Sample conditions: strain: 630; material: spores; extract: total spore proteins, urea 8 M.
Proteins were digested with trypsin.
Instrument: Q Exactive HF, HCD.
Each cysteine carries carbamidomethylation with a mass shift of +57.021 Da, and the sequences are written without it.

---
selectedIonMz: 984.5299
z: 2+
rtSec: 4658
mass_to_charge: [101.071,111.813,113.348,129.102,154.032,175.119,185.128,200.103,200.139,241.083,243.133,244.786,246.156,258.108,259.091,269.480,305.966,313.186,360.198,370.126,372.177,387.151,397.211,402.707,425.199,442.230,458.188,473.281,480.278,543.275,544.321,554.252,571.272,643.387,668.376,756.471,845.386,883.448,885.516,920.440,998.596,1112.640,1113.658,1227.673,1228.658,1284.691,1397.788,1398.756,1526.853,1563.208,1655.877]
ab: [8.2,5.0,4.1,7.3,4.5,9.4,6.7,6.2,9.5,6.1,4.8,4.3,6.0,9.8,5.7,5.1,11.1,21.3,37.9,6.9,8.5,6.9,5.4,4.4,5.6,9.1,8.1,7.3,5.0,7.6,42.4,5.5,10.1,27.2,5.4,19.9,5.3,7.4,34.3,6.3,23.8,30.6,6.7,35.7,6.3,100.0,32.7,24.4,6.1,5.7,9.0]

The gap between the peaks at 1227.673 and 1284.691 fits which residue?
Gap: 57.018 | Match: glycine (G) | Residue mass: 57.021

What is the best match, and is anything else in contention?
IAQEELGDNIEIVAINAR
Match probability: 90%
Lower-ranked matches: none

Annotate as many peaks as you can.
1284.691 y12, 544.321 y5, 360.198 y3, 1227.673 y11, 885.516 y8, 1397.788 y13, 1112.640 y10, 643.387 y6, 998.596 y9, 313.186 b3, 756.471 y7, 571.272 b5, 258.108 internal QE, 175.119 y1, 442.230 b4, 1655.877 y15, 372.177 internal EEL, 101.071 immonium Q, 458.188 internal AQEE, 543.275 a5, 883.448 y16-H2O^2, 473.281 y4, 387.151 internal QEE, 185.128 b2, 200.103 internal AQ, 241.083 internal EE-H2O, 246.156 y2, 259.091 internal EE, 425.199 b4-NH3, 554.252 b5-NH3, 243.133 internal EL

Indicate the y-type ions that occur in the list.
y1, y2, y3, y4, y5, y6, y7, y8, y9, y10, y11, y12, y13 and y15.

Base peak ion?
m/z 1284.691 corresponds to y12, i.e. the last 12 residues (GDNIEIVAINAR), charge 1+.

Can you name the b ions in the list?
b2, b3, b4 and b5.

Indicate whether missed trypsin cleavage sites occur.
There are none.